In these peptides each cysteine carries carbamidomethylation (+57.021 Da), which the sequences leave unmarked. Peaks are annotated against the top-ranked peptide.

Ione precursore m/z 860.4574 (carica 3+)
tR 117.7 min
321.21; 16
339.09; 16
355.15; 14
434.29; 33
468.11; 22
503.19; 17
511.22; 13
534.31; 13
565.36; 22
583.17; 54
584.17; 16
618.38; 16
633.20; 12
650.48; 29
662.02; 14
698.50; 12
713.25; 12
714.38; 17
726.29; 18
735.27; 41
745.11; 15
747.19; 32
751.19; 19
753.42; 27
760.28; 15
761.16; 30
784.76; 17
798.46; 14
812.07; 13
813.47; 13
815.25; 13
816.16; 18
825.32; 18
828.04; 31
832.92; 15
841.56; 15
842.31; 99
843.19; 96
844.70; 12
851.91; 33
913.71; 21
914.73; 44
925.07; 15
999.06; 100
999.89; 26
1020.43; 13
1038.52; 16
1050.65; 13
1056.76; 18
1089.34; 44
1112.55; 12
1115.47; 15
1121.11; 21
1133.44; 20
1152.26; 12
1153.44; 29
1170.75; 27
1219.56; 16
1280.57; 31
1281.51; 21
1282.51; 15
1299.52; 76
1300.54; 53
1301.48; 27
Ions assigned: y3 434.29 | y6 760.28 | y9 1089.34 | y11 1299.52 | y11^2 650.48 | y12^2 714.38 | y14^2 828.04 | y18^2 999.06 | y19^2 1056.76 | y20^2 1121.11 | y21^2 1170.75 | b3 339.09 | b4 468.11 | b5 583.17 | b7 753.42 | b10 1038.52 | b12 1280.57 | b7-H2O 735.27 | b10-H2O 1020.43 | b5 13C 584.17 | b12 13C 1281.51 | y11 13C 1300.54
Potential peptides:
* [Gln->pyro-Glu]-QKVEDGLGDLNKPLSNQNLVTWK 99%
Calculated mass: 2578.3391 Da
Cleavages seen: 12 of 22
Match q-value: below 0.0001
Protein: Uncharacterized protein YadE (yadE, P31666)
Measured neutral mass: 2578.350 Da

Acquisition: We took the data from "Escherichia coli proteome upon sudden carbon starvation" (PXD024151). Sample organism: Escherichia coli. Sample details: material: cells. Peptides were generated by digestion with trypsin. Acquisition details: instrument LTQ Orbitrap Elite, fragmentation CID. Fragment m/z values are accurate only to about 0.5.